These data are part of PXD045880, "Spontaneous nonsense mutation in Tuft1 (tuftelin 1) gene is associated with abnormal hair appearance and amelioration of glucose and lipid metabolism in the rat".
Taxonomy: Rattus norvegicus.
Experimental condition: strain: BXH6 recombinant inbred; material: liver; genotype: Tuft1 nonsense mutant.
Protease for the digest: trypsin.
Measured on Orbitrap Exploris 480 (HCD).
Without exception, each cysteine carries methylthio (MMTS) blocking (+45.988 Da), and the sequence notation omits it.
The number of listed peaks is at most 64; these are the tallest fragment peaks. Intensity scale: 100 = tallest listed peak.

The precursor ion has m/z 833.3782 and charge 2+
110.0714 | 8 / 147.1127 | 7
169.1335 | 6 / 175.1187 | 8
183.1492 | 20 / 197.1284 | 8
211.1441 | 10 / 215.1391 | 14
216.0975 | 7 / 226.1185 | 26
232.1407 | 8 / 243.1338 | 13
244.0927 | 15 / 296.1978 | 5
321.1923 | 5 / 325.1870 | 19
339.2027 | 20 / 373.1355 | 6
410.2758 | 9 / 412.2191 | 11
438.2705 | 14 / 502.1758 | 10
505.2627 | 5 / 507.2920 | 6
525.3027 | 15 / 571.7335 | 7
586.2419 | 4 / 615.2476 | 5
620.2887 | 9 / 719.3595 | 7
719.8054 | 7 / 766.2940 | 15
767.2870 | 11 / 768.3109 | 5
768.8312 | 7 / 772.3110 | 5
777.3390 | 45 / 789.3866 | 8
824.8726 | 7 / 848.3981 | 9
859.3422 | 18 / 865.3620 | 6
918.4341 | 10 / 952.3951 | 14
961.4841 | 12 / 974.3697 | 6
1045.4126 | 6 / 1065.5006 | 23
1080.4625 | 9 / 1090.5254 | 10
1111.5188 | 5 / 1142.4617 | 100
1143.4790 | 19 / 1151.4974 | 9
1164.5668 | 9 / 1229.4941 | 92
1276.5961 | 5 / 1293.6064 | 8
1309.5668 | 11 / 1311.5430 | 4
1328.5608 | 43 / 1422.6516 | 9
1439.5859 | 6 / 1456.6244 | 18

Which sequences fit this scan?
NEEEVFEWNNEVK
Confidence in the match: 0.99

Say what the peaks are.
147.1127 y1 +K, 789.3866 y6, 918.4341 y7 +E, 1065.5006 y8 +F, 1164.5668 y9 +V, 1293.6064 y10 +E, 1422.6516 y11 +E, 244.0927 b2 +NE, 373.1355 b3 +E, 502.1758 b4 +E, 1276.5961 y10-NH3, 859.3422 b7-H2O, 216.0975 a2

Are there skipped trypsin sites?
Zero.

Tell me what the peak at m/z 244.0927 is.
That's b2 at m/z 244.0927, in other words the first 2 residues (NE), charge 1+.

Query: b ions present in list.
b2, b3 and b4.

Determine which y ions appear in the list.
y1, y6, y7, y8, y9, y10 and y11.